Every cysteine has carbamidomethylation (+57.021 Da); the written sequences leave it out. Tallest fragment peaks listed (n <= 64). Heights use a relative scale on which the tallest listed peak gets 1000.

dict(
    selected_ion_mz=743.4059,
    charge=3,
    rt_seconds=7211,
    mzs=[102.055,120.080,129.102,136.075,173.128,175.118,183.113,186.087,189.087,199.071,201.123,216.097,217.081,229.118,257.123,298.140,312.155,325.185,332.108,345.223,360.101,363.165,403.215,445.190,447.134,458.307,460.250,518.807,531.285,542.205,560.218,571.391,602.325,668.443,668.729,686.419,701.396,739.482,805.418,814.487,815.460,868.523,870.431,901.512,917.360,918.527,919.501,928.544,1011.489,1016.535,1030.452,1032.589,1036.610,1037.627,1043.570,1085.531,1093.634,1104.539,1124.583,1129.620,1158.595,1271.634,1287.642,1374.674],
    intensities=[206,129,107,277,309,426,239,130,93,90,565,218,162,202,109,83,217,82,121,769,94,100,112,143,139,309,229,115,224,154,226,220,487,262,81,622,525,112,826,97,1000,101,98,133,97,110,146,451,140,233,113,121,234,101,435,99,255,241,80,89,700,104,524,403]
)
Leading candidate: EVVASSNSPGGVLLIPSFAVER (60%)
Observed mass: 2227.196 Da
Marked peaks: 175.118 = y1+ | 805.418 = y7+ | 403.215 = y7++ | 229.118 = b2+ | 102.055 = a1+ | 201.123 = a2+ | 120.080 = immonium F

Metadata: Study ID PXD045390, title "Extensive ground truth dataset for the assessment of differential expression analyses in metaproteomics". Proteolysis: trypsin. Instrument = Orbitrap Exploris 480; fragmentation = HCD.